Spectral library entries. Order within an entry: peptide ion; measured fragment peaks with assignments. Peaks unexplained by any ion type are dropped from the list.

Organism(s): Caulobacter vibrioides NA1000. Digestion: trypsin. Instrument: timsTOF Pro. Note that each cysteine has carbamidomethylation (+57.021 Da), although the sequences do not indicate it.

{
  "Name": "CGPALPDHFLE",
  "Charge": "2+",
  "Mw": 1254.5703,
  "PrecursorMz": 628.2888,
  "masses": [315.110,471.234,499.232,519.766,554.766,610.291,757.346,870.438,871.443,1038.516,1255.576],
  "heights": [7,15,42,17,23,7,100,7,8,9,54],
  "ann": ["b3","y8++","b5","y9++","b10++","internal PDHFL","y6","y7","y7 isotope","y9","precursor"]
}
ID confidence: 0.99

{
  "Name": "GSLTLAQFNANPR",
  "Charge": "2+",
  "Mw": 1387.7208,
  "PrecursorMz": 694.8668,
  "masses": [240.136,272.167,313.185,341.176,359.191,386.216,423.716,454.263,457.250,525.302,571.290,671.369,685.860,718.360,818.433,846.428,900.426,917.451,1030.541,1131.595],
  "heights": [9,8,5,20,14,11,4,8,10,18,25,5,5,60,7,54,3,100,31,5],
  "ann": ["b3-H2O","y2","internal LAQ","b4-H2O","b4","y3","y7++","b5-H2O","y4","b6-H2O","y5","b7","precursor-H2O++","y6","b8","y7","y8-NH3","y8","y9","y10"]
}
ID confidence: 0.99

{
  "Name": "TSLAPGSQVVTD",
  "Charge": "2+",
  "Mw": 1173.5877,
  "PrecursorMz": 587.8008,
  "masses": [217.081,235.092,284.155,302.169,334.157,355.194,373.208,452.242,561.281,568.303,742.375,784.387,802.389,841.442,873.422,922.500,940.510],
  "heights": [7,6,13,24,10,7,13,13,6,39,29,9,100,39,12,8,51],
  "ann": ["y2-H2O","y2","b3-H2O","b3","y3","b4-H2O","b4","b5-H2O","y5","internal PGSQVV","b8","y8-H2O","y8","b9","y9","b10-H2O","b10"]
}
ID confidence: 0.99